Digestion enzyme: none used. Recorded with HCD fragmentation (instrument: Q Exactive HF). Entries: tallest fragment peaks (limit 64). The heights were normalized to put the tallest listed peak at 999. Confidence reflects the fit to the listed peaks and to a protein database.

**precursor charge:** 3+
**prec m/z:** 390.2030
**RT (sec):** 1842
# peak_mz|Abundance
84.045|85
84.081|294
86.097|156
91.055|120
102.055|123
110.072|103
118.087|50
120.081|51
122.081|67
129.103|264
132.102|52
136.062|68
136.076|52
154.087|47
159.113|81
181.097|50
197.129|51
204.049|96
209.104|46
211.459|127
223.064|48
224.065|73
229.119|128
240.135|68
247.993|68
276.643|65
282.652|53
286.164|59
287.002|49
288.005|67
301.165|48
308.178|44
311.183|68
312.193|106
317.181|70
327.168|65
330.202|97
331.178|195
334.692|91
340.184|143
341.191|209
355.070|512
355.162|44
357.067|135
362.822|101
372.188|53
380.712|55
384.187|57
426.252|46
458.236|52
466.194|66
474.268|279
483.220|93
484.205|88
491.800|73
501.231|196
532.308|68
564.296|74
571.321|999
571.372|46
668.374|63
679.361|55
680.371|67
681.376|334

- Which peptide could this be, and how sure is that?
  - KENEPPGREL | confident, 99%

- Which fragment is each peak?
  Imm-E-H2O 84.045
Imm-K-NH3 84.081
Imm-L/I 86.097
Imm-E 102.055
y1 132.102
b2-H2O 240.135
y5²⁺ 286.164
int. PGR 311.183
y6²⁺ 334.692
b3-NH3 355.162
b3 372.188
y4 474.268
b4-H2O 483.220
b4-NH3 484.205
b4 501.231
y5 571.321
y6 668.374

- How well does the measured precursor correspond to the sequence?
  Calculation gives m/z 390.2034, hence an error of -1.1 ppm.

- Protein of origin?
  Sororin (CDCA5, Q96FF9), residues 88 to 97.

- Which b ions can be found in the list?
  b3 and b4.